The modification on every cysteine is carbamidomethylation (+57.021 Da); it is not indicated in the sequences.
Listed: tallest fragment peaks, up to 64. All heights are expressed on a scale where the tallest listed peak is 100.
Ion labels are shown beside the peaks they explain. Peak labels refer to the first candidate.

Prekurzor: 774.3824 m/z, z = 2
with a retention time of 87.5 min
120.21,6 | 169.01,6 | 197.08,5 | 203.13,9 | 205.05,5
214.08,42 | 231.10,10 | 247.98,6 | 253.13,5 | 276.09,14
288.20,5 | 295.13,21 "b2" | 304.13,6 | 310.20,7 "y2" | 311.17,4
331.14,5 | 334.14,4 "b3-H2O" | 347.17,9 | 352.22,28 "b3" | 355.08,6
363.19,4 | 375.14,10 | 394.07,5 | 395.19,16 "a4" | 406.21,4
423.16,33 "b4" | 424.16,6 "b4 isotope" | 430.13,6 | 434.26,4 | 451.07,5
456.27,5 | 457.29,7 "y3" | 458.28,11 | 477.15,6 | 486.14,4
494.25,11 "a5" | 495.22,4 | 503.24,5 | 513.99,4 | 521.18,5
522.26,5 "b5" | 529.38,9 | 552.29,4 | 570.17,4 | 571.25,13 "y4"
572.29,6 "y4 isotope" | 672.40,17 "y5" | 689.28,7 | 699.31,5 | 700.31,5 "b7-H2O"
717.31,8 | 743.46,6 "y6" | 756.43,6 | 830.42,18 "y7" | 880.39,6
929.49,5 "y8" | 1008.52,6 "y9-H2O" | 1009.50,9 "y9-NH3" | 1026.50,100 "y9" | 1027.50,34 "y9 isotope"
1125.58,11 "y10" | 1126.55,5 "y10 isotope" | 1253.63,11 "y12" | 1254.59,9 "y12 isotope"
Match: FM(+15.99)GAVPVSATNFYK [99%]
Calculated monoisotopic mass: 1546.7490 Da; Error: +0.8 ppm; Intensity explained: 59%; Cleavages seen: 11 of 13; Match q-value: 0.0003; From protein: Acyltransferase (A0A3Q7FEH1); Protein positions: 122-135; Residues the ladder does not order: F1-M2, Y13-K14

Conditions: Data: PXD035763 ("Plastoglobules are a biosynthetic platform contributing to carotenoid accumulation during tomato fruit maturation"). Sample species: Solanum lycopersicum. Sample details: strain: Micro-Tom; material: fruit plastoglobules. enzyme=trypsin. The spectra were recorded on Orbitrap Exploris 480. Fragment masses are of low resolution, good to about 0.5 m/z.